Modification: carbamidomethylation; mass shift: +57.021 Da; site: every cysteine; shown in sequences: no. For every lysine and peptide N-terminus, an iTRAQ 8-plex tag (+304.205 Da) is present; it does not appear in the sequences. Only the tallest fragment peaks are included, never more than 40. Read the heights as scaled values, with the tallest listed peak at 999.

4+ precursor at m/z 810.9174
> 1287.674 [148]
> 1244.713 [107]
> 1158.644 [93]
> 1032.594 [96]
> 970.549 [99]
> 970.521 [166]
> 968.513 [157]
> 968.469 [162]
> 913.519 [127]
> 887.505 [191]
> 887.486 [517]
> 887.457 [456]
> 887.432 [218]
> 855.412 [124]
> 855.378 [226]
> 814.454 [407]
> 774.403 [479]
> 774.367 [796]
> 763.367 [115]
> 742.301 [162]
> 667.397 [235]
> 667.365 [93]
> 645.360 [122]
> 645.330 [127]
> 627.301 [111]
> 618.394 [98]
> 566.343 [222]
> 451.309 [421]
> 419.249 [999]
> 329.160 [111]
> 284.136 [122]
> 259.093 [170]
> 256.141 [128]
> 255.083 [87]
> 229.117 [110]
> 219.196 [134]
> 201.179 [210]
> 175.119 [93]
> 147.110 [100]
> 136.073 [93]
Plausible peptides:
1. NPEEIPWGSAGADIIVESTGVFTDK, 0.90
Molecular formula: C131[13C]14H226N34[15N]2O47 | Monoisotopic mass: 3239.6811 Da | Bonds covered: 11 of 24 | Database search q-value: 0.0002 | Residues the ladder does not order: P2-E3, P6-V16, S18-T19, D24-K25
Peak labels: y2 (566.343); y3 (667.397); y4 (814.454); y5 (913.519); y6 (970.549); y8 (1158.644); y9 (1287.674); b1 (419.249); b3 (645.360); b4 (774.403); b5 (887.486)

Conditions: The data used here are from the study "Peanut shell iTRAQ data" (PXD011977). organism=Arachis hypogaea. Peptides were generated by digestion with trypsin. The instrument in this experiment was TripleTOF 5600.